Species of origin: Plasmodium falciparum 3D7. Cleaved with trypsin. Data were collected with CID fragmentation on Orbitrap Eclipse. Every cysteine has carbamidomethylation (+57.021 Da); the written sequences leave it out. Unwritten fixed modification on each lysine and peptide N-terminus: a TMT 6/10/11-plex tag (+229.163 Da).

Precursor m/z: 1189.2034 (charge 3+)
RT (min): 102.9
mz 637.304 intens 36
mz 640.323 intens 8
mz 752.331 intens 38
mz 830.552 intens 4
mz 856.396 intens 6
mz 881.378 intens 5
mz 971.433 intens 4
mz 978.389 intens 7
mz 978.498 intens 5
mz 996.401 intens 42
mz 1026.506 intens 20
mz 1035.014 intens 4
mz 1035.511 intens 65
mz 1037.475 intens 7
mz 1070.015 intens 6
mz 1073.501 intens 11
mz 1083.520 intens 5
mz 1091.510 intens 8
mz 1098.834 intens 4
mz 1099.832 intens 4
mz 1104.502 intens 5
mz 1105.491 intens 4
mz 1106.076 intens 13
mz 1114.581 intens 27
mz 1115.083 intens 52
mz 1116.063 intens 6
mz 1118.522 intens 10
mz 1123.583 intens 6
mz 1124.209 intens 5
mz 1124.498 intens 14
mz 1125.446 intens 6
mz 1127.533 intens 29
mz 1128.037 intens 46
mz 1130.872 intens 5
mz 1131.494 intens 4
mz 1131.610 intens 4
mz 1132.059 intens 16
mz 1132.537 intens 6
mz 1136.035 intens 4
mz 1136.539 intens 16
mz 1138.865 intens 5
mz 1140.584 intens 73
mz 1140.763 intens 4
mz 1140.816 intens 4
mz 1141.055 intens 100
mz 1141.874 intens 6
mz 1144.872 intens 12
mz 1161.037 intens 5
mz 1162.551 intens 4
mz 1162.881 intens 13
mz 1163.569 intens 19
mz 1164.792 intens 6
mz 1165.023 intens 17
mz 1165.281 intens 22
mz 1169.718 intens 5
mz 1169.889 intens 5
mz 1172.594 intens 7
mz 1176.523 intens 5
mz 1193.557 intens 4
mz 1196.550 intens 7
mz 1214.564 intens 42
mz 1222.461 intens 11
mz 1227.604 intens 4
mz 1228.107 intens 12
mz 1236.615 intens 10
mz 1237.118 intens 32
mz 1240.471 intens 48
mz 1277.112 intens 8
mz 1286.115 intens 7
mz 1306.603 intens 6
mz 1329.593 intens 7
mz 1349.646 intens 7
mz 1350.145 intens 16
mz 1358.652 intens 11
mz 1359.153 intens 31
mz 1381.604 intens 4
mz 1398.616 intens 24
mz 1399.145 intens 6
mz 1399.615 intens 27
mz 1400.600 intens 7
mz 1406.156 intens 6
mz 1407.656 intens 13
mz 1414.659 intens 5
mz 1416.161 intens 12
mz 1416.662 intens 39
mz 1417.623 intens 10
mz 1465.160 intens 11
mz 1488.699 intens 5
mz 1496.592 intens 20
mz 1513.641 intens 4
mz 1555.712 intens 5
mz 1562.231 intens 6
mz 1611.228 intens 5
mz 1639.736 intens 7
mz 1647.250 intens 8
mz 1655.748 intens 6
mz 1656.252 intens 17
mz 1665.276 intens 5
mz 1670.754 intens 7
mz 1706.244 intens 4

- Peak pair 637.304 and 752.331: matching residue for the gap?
  Subtraction gives 115.027, which matches the residue mass of aspartate (D) (115.027).

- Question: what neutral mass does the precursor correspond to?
  It is 3564.588 Da, since (m/z − 1.00728) × 3 gives that value.

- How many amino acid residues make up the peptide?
  Length: 23 residues.

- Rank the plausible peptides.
  EYDDEDEDKKDS[Phospho]DMLNSEFFGNR
P(correct): 0.99

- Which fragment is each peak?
  b11^2: 1035.511
y15-98^2+i: 1115.083
b8: 1240.471
b13-98^2+i: 1128.037
y10: 1214.564
b6: 996.401
b4: 752.331
b3: 637.304
y19-98^2+i: 1359.153
b13-98^2: 1127.533
y12-98+i: 1399.615
y15-98^2: 1114.581
y12-98: 1398.616
y12: 1496.592
b11-18^2: 1026.506
y15^2: 1163.569
b17-98^2: 1350.145
y20-98^2: 1416.161
y19-98^2: 1358.652
b8-18: 1222.461
y20^2: 1465.160
y17-98^2: 1236.615
y5: 640.323
b22-98^2: 1647.250
y11: 1329.593
y10-18: 1196.550
b6-18: 978.389
y7: 856.396
b7: 1125.446
b12-98^2: 1070.015
b5: 881.378
y9: 1083.520
b18-98^2: 1414.659
b13^2: 1176.523
y13-98: 1513.641
internal DKK: 830.552

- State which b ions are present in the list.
  b3, b4, b5, b6, b7, b8, b11 and b13.

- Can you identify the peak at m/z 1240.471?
  Peak at m/z 1240.471, assigned b8: the first 8 residues (EYDDEDED), charge 1+.

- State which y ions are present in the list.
  y5, y7, y9, y10, y11, y12, y15 and y20.

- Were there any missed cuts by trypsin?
  2 altogether: after K9 and K10.